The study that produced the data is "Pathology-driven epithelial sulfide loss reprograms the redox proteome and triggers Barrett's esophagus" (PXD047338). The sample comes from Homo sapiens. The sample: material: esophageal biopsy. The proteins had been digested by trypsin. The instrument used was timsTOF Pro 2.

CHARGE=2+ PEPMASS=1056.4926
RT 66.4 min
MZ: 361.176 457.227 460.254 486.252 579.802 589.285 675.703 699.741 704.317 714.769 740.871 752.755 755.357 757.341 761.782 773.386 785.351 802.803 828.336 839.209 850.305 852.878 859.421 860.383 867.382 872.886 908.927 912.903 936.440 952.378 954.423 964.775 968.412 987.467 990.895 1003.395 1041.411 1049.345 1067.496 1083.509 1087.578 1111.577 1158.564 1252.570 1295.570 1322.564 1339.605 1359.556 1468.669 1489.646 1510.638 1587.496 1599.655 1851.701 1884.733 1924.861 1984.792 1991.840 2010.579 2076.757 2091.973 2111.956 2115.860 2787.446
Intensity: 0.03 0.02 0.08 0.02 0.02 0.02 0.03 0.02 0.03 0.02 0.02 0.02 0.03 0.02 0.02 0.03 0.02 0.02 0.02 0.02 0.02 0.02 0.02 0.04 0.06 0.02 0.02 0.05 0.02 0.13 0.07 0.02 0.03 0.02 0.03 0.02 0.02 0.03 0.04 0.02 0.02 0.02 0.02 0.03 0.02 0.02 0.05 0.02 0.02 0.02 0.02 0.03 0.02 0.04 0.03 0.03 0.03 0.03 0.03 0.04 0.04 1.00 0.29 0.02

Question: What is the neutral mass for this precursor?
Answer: Subtract 1.00728 from the m/z and multiply the result by 2: 2110.971 Da.

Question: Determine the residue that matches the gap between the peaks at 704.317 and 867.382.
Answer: Observed 163.065, residue mass 163.063, matched to tyrosine (Y).

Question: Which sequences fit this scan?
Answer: {"STVNELESGQISYDEVGER": 0.99}

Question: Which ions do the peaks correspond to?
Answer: y(3) at 361.176, y(4) at 460.254, y(5) at 589.285, y(6) at 704.317, b(7)-18 at 755.357, b(8) at 860.383, y(7) at 867.382, y(16)^2 at 912.903, y(8) at 954.423, y(9) at 1067.496, b(11) at 1158.564, y(11) at 1252.570, y(12)-17 at 1322.564, y(12) at 1339.605, y(13) at 1468.669, parent at 2111.956

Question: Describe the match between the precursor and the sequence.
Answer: m/z calculated: 1056.4900. Resulting error: +2.4 ppm.

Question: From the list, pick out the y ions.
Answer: y3, y4, y5, y6, y7, y8, y9, y11, y12, y13 and y16.

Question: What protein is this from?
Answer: Desmoplakin (DSP, P15924), residues 2231 to 2249.

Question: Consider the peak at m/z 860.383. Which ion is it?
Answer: The peak at m/z 860.383 is b(8): the first 8 residues (STVNELES), charge 1+.